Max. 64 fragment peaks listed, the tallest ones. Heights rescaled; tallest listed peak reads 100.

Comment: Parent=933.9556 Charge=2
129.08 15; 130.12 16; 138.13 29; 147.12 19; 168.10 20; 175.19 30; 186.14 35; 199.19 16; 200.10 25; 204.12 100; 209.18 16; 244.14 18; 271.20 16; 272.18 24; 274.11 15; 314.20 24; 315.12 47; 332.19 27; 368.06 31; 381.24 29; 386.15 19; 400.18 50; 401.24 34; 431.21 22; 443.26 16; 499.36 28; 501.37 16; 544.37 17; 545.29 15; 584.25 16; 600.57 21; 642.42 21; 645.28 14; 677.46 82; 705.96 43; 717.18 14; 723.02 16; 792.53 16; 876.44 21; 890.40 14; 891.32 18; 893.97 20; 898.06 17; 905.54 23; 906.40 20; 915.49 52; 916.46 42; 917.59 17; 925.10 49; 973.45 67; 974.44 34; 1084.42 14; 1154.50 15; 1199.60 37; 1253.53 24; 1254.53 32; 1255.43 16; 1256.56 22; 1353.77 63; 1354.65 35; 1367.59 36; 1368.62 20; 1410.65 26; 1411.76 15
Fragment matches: 147.12 is y(1) +K | 204.12 is y(2) +G | 332.19 is y(3) +Q | 431.21 is y(4) +V | 544.37 is y(5) +L | 645.28 is y(6) +T | 876.44 is y(8) +C(cam)A | 973.45 is y(9) +P | 1199.60 is y(11) +PE | 600.57 is y(11)++ | 1256.56 is y(12) +G | 1353.77 is y(13) +P | 677.46 is y(13)++ | 1410.65 is y(14) +G | 705.96 is y(14)++ | 200.10 is b(3) +AAG | 271.20 is b(4) +A | 386.15 is b(5) +D | 129.08 is y(1)-H2O | 130.12 is y(1)-NH3 | 186.14 is y(2)-H2O | 314.20 is y(3)-H2O | 315.12 is y(3)-NH3 | 368.06 is b(5)-H2O | 925.10 is p-H2O++ | 974.44 is y(9) iso1 | 1354.65 is y(13) iso1 | 1411.76 is y(14) iso1
Candidate sequences:
  AAGADAGPGPEPC(cam)ATLVQGK (99%)
Modified residues: carbamidomethylation on C13 | Molecular formula: C78H127N23O28S | Matched intensity: 54% | Specificity: one end was not made by the enzyme

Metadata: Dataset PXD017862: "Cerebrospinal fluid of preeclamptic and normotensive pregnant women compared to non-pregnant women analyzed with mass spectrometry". Sample: Homo sapiens. CSF (1 mL) taken before anesthetic administration, centrifuged within one hour, stored at -80 °C; label-free LC-MS/MS on an Orbitrap Fusion Lumos. Recorded for this sample: material: cerebrospinal fluid; clinical group: non-pregnant. Proteolytic enzyme: trypsin. Instrument = Orbitrap Fusion Lumos; fragmentation = HCD. MS2 resolution: low (0.5 m/z tolerance).